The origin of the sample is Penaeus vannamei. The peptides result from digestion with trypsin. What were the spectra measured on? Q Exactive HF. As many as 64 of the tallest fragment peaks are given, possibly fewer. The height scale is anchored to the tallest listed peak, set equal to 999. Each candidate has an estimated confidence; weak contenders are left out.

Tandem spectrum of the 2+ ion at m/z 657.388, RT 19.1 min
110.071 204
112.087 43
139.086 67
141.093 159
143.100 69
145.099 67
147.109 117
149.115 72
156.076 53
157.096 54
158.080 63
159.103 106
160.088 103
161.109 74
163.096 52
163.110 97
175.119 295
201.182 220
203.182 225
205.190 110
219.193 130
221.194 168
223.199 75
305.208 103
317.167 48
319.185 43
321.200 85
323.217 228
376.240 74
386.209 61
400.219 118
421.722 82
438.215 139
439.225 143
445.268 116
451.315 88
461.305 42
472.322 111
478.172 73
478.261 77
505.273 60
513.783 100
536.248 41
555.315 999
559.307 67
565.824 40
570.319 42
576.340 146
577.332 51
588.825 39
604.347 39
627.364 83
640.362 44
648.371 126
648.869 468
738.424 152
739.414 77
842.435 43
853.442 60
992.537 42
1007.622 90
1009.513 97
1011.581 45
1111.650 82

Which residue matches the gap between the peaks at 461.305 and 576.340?
Taking the difference yields 115.035, in agreement with aspartate (D), residue mass 115.027.

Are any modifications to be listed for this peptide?
Yes, the peptide bears an iTRAQ 8-plex tag on the N-terminus.

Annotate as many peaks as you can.
648.869 = precursor-NH3++, 175.119 = y1, 110.071 = immonium H, 738.424 = y6, 576.340 = b2, 648.371 = precursor-H2O++, 472.322 = y4, 305.208 = whole tag, 513.783 = b6++, 1009.513 = b6-NH3, 421.722 = b4++, 478.261 = b5++, 559.307 = b2-NH3, 853.442 = y7, 505.273 = b6-NH3++, 842.435 = b4, 112.087 = immonium R-NH3, 461.305 = b1, 570.319 = b7++

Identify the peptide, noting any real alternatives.
(itraq8)-RDHELALR
How sure: strong
Lower-ranked matches: none

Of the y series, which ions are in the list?
y1, y4, y6 and y7.

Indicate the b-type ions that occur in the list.
b1, b2, b4, b5, b6 and b7.